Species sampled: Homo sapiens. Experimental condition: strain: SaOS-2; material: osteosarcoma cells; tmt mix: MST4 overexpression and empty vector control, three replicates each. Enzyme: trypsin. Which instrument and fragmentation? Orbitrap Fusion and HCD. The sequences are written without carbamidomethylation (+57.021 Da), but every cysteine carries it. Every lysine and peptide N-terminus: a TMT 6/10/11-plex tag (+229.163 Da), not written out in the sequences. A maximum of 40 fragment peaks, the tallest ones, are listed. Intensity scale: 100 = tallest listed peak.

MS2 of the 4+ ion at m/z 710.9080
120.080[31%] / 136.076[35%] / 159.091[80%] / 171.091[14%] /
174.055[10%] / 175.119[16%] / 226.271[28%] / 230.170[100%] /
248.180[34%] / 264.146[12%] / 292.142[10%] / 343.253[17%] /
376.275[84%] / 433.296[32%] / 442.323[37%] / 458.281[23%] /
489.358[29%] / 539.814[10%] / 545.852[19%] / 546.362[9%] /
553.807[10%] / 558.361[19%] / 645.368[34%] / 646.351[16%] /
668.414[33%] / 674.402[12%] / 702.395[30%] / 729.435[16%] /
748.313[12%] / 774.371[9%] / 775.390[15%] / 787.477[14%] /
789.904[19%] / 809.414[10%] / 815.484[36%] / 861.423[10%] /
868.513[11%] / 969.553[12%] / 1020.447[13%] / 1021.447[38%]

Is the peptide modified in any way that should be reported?
Yes, as follows: deamidation on N17.

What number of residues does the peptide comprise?
The peptide has 19 residues.

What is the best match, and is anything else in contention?
1. VEPFLPGHYEVLDLKPN[Deamidated]GK 95%

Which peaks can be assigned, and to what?
230.17 → intact tag
376.28 → y1+
815.48 → b5+
136.08 → imm. Y
645.37 → y4+
433.30 → y2+
120.08 → imm. F
702.40 → b4+
458.28 → b2+
558.36 → y6++
674.40 → a4+
969.55 → b7+
553.81 → b8++
292.14 → int. PGH

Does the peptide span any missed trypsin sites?
Zero missed sites.

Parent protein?
Asparagine synthetase [glutamine-hydrolyzing] (ASNS, P08243), residues 177 to 195.